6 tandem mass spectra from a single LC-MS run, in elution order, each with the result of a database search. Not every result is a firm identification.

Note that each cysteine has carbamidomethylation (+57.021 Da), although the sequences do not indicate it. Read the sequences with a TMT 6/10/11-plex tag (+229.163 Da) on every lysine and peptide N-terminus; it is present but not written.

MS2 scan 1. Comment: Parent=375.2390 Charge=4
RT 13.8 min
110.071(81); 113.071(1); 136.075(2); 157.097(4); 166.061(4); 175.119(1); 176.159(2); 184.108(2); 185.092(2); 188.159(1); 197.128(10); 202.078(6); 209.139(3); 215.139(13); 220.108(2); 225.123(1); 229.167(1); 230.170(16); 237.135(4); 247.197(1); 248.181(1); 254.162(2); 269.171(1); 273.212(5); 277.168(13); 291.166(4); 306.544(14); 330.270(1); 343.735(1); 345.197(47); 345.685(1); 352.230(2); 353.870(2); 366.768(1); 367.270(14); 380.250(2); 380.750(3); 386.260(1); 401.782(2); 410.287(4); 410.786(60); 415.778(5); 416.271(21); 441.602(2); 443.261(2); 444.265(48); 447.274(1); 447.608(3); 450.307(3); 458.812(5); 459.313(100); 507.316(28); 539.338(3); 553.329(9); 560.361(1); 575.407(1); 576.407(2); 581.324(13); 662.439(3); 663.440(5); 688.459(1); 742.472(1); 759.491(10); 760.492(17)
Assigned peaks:
367.270  y2 2+ +KK
410.786  y3 2+ +S
459.313  y4 2+ +P
306.544  y4 3+
352.230  y5 3+ +H
345.197  b1 +D
444.265  b2 +V
581.324  b3 +H
291.166  b3 2+
401.782  y3-H2O 2+
450.307  y4-H2O 2+
416.271  a2
553.329  a3
157.097  int(PS-CO)
185.092  int(PS)
209.139  int(VH-CO)
237.135  int(VH)
110.071  immonium H
230.170  intact tag
Rank 1: DVHPSKK, 80%

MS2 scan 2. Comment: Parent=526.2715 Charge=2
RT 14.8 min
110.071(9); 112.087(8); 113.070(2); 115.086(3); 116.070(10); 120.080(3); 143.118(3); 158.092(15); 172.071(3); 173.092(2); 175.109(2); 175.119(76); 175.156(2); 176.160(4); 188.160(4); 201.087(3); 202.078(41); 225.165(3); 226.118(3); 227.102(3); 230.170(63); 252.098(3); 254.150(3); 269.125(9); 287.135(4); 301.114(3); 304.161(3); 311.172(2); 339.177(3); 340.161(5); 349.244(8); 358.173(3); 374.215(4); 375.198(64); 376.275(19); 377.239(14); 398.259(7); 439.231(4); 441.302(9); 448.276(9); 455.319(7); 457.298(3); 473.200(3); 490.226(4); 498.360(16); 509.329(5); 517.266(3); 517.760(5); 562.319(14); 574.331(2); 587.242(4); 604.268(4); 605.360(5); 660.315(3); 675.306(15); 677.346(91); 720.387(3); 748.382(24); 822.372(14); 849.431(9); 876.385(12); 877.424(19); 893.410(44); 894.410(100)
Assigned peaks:
175.119  y1 +R
304.161  y2 +E
375.198  y3 +A
490.226  y4 +D
604.268  y5 +N
675.306  y6 +A
377.239  b1 +F
448.276  b2 +A
562.319  b3 +N
677.346  b4 +D
748.382  b5 +A
877.424  b6 +E
158.092  y1-NH3
287.135  y2-NH3
358.173  y3-NH3
473.200  y4-NH3
587.242  y5-NH3
660.315  b4-NH3
349.244  a1
720.387  a5
849.431  a6
517.266  parent-H2O 2+
517.760  parent-NH3 2+
173.092  int(AE-CO)
201.087  int(AE)
301.114  int(AND)
112.087  immonium R-NH3
120.080  immonium F
230.170  intact tag
Rank 1: FANDAER, 95%

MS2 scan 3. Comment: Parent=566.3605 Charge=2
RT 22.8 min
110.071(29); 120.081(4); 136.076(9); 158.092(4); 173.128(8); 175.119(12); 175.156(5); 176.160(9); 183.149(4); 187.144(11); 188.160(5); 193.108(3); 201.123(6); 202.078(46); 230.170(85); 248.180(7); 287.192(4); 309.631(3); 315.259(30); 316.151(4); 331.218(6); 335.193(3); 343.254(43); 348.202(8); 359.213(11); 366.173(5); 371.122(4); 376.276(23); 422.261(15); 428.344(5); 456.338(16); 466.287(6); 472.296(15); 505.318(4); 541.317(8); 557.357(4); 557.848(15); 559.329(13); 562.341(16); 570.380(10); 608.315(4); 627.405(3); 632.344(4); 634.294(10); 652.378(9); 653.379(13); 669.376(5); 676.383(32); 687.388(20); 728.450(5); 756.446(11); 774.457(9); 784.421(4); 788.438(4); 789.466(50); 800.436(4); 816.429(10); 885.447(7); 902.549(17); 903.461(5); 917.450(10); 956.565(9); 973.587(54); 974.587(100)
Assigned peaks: none made
Rank 1: none found

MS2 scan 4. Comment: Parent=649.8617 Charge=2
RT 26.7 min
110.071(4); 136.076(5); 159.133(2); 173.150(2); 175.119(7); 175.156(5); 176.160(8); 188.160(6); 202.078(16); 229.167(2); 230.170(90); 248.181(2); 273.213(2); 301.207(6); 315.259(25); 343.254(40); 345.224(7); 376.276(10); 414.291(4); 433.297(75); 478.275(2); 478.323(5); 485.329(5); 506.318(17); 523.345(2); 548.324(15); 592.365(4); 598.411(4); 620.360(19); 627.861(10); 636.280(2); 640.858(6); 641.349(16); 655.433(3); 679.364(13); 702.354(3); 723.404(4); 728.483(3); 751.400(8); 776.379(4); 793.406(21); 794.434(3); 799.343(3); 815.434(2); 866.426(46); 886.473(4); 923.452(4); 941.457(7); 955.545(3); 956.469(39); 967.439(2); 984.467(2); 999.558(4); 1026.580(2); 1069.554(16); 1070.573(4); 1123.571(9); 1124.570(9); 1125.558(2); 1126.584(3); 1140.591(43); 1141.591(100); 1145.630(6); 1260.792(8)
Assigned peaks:
376.276  y1 +K
433.297  y2 +G
548.324  y3 +D
679.364  y4 +M
793.406  y5 +N
956.469  y6 +Y
343.254  b1 +L
506.318  b2 +Y
620.360  b3 +N
751.400  b4 +M
866.426  b5 +D
923.452  b6 +G
776.379  y5-NH3
315.259  a1
478.323  a2
592.365  a3
723.404  a4
640.858  parent-H2O 2+
641.349  parent-NH3 2+
136.076  immonium Y
230.170  intact tag
Rank 1: LYNMDGK, 95%
Apparently also in the isolation window: ALAIGANDAVR/2 at m/z 650.38, with y1 175.119, y3 345.224, b2 414.291, b3 485.329, b4 598.411, b5 655.433, y7 702.354, y8 815.434, y9 886.473, b8 955.545, y10 999.558, b9 1026.580

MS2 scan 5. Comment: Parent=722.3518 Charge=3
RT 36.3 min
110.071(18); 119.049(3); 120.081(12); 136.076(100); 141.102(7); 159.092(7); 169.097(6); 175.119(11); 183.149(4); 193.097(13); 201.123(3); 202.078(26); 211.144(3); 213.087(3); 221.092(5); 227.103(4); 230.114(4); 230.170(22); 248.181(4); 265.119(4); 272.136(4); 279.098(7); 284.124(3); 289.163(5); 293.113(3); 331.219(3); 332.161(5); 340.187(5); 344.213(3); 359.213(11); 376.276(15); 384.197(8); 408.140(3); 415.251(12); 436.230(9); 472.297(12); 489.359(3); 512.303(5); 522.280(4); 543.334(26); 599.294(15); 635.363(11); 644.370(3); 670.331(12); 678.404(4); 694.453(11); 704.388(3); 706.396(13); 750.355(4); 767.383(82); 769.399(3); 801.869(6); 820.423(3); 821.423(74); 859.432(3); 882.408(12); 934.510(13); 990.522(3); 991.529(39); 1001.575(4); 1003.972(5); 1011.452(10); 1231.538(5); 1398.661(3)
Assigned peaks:
175.119  y1 +R
289.163  y2 +N
436.230  y3 +F
599.294  y4 +Y
670.331  y5 +A
767.383  y6 +P
384.197  y6 2+
882.408  y7 +D
1011.452  y8 +E
1231.538  y10 +GY
359.213  b1 +E
472.297  b2 +I
543.334  b3 +A
706.396  b4 +Y
821.423  b5 +D
934.510  b6 +L
991.529  b7 +G
1398.661  b10 +YED
272.136  y2-NH3
750.355  y6-NH3
331.219  a1
678.404  a4
141.102  int(PA-CO)
169.097  int(PA)
193.097  int(GY-CO)
213.087  int(DP)
221.092  int(GY)
265.119  int(YE-CO)
279.098  int(YD)
284.124  int(DPA)
293.113  int(YE)
332.161  int(PAY)
408.140  int(YED)
120.081  immonium F
136.076  immonium Y
230.170  intact tag
Rank 1: EIAYDLGYEDPAYFNR, 99%

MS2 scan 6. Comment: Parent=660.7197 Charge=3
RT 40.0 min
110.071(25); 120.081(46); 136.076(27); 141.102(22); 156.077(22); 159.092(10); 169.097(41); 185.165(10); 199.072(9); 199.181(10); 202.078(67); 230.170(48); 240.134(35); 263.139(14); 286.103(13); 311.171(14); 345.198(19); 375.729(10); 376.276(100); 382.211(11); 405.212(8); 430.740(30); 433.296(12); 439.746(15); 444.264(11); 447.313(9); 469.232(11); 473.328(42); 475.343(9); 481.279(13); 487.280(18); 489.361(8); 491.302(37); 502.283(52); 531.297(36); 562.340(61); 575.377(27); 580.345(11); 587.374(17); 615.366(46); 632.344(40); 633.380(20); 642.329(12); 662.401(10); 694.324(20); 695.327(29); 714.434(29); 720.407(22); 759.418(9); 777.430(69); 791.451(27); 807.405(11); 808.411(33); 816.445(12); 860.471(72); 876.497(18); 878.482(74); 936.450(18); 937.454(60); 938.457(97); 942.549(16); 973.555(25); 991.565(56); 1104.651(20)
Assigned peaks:
376.276  y1 +K
491.302  y2 +D
562.340  y3 +A
633.380  y4 +A
720.407  y5 +S
777.430  y6 +G
876.497  y7 +V
502.283  y13 3+
575.377  b3 +VFV
791.451  b5 +SE
878.482  b6 +S
991.565  b7 +I
1104.651  b8 +L
615.366  y4-H2O
759.418  y6-H2O
860.471  b6-H2O
973.555  b7-H2O
120.081  immonium F
230.170  intact tag
Rank 1: VFVSESILVGSAADK, 99%

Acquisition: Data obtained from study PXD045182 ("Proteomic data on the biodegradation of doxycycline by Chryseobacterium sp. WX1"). The analysed material came from Chryseobacterium sp. P567. The sample: strain: WX1; material: cells; time: 24 h; medium: doxycycline degradation medium. The protease here was trypsin. Acquired on Orbitrap Exploris 480 with HCD.